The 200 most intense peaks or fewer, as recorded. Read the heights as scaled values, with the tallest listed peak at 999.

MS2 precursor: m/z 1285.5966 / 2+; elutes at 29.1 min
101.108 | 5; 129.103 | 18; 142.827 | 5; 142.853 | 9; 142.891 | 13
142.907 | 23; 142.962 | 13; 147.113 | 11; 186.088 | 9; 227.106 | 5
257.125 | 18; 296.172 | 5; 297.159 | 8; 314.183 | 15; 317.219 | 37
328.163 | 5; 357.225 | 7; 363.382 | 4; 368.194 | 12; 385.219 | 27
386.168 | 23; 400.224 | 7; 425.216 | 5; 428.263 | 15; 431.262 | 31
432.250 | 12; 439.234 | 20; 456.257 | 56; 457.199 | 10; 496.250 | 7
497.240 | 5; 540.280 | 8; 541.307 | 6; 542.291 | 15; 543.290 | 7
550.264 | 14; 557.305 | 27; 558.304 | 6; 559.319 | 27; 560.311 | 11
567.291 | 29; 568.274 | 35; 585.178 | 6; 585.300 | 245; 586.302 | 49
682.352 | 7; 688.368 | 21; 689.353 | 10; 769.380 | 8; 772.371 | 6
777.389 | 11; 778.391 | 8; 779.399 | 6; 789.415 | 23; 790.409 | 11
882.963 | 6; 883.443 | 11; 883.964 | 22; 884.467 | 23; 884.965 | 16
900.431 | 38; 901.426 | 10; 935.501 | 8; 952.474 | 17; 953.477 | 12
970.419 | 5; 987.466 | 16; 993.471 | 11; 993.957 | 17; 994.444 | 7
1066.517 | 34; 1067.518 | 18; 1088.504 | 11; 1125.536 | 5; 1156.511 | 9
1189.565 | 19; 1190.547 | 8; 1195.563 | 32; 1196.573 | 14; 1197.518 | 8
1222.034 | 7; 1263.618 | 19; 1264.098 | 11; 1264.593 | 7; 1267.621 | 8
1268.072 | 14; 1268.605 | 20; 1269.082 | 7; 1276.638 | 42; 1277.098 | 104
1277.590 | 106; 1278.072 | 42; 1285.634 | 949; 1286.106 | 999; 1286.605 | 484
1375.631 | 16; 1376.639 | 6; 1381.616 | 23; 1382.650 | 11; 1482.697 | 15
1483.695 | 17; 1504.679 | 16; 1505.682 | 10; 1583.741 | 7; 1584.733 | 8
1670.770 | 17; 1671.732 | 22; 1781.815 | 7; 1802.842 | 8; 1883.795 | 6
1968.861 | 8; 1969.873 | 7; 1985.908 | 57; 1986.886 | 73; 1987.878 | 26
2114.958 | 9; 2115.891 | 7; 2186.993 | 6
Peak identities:
y(1)	147.113
y(3)	317.219
y(4)	431.262
y(5)	559.319
y(6)	688.368
y(7)	789.415
y(8)	952.474
y(9)	1066.517
y(10)	1195.563
y(12)	1482.697
y(13)	1583.741
y(14)	1670.770
y(17)	1985.908
y(18)	2114.958
b(3)	314.183
b(4)	385.219
b(5)	456.257
b(6)	585.300
b(7)	682.352
b(8)	769.380
b(9)	900.431
b(10)	987.466
b(11)	1088.504
b(12)	1189.565
b(13)	1375.631
b(14)	1504.679
y(1)-H2O	129.103
y(5)-NH3	542.291
y(17)-NH3	1968.861
b(3)-H2O	296.172
b(3)-NH3	297.159
b(4)-NH3	368.194
b(5)-NH3	439.234
b(6)-H2O	567.291
b(6)-NH3	568.274
b(10)-NH3	970.419
a(1)	101.108
a(4)	357.225
a(5)	428.263
a(6)	557.305
precursor-NH3^2	1277.098
internal AN	186.088
internal ANA	257.125
internal ANAA	328.163
internal NAAE	386.168
y(5)-NH3 iso1	543.290
a(6) iso1	558.304
b(6) iso1	586.302
y(8) iso1	953.477
y(9) iso1	1067.518
y(10) iso1	1196.573
precursor-NH3^2 iso1	1277.590
b(13) iso1	1376.639
y(12) iso1	1483.695
b(14) iso1	1505.682
y(13) iso1	1584.733
y(17)-NH3 iso1	1969.873
Putative IDs:
- KANAAEPSMSTTWENYTEQNGLK, 0.99
Calculated mass: 2569.1755 Da | Precursor error: +1.2 ppm | Bonds covered: 19 of 22 | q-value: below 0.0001 | Source protein: Selenophosphate synthetase (Celly_0596, F0RAN8) | Protein positions: 186-208 | Neutral mass: 2569.179 Da

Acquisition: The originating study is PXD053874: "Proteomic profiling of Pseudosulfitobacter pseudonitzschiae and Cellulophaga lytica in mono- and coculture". Species in the dataset: Cellulophaga lytica and Pseudosulfitobacter pseudonitzschiae. Sample conditions: material: cells from agar colonies; medium: RMAR agar (1.2% agar). Enzyme: trypsin. Mass spectrometer: Orbitrap Exploris 480. Fragmentation method: HCD.